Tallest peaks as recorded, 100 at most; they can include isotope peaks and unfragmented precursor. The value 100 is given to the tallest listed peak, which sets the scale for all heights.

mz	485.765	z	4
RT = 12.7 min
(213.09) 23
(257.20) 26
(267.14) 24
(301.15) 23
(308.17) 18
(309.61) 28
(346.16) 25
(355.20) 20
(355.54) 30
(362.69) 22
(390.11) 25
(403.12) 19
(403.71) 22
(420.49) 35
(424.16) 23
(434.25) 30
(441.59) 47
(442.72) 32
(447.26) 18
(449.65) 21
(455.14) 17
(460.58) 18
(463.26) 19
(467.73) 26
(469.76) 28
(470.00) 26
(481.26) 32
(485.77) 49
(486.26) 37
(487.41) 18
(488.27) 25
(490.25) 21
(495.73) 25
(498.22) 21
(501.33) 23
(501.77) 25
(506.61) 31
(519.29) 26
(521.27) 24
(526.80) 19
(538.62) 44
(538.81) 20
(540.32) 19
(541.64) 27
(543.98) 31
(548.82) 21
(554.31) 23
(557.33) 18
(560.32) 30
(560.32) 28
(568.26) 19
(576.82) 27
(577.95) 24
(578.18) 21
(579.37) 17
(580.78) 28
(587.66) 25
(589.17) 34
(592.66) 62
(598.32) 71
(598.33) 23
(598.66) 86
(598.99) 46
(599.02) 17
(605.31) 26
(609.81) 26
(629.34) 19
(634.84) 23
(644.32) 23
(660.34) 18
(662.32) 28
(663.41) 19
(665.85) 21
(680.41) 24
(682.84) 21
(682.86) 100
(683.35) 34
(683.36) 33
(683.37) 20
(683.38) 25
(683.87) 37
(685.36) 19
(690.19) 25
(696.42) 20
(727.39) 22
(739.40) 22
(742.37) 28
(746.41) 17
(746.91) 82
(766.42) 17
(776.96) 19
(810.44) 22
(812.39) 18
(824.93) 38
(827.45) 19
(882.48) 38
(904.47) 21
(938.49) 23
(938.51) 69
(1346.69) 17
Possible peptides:
* FDGKKPDTLGSNTRLYK: probable, 90%
Modified residues: none | Elemental formula: C86H138N24O27 | Explained intensity: 24% | From protein: UDP-glucuronosyltransferase (Ugt2b1, Q8R084) | Residues: 340-356 | Taxon: Mus musculus
Fragment ions:
mz,ion
469.76,y8++
481.26,parent-H2O++++
485.77,parent++++
521.27,b10-H2O++
576.82,y10++
579.37,y4
598.32,y16+++
598.66,y16+++ isotope
680.41,y5
682.86,y12++
683.36,y12++ isotope
683.87,y12++ 2nd isotope
746.91,y13++
938.51,y8

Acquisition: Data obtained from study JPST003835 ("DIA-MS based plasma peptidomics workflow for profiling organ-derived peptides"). Organism: Mus musculus. The sample: material: liver; extract: endogenous peptide extract. The analysis was done without digesting the sample with a protease. Acquisition instrument: timsTOF HT.